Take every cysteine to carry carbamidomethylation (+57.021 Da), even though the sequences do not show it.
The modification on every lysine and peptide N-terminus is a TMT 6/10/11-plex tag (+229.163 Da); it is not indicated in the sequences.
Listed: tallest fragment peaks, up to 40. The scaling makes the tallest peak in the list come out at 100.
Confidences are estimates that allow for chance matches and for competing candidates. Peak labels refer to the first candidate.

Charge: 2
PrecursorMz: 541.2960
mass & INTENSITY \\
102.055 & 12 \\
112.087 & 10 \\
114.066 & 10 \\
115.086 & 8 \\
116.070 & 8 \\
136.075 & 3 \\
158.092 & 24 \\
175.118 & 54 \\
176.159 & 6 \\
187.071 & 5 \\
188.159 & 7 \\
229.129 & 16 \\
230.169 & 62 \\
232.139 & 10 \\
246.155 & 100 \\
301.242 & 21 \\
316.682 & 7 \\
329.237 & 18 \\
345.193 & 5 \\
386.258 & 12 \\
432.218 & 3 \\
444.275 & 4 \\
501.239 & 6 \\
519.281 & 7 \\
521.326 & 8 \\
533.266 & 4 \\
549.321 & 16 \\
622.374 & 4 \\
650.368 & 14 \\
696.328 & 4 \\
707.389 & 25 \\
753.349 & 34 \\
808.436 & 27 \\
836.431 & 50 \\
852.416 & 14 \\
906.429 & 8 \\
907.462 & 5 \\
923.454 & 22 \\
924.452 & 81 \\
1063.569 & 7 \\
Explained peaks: 175.118 [y1] | 246.155 [y2] | 432.218 [y4] | 533.266 [y5] | 696.328 [y6] | 753.349 [y7] | 329.237 [b1] | 386.258 [b2] | 549.321 [b3] | 650.368 [b4] | 707.389 [b5] | 836.431 [b6] | 907.462 [b7] | 158.092 [y1-NH3] | 229.129 [y2-NH3] | 301.242 [a1] | 521.326 [a3] | 622.374 [a4] | 808.436 [a6] | 187.071 [int. GE] | 102.055 [immonium E] | 112.087 [immonium R-NH3] | 136.075 [immonium Y] | 230.169 [whole tag]
Proposed sequence: VGYTGEAR (confident)
PTMs: only the fixed ones | Chemical formula: C44[13C]4H77N12[15N]O15 | Precursor mass error: +0.7 ppm | Bond coverage: 7 of 7 | Protein: Nematocyst expressed protein 6 (K7Z9Q9) | Protein's organism: Nematostella vectensis | Observed mass: 1080.577 Da

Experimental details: The biological source of the sample is Nematostella vectensis. Sample details: material: decellularized mesoglea (extracellular matrix). For digestion, trypsin was used. For these measurements the instrument was Q Exactive.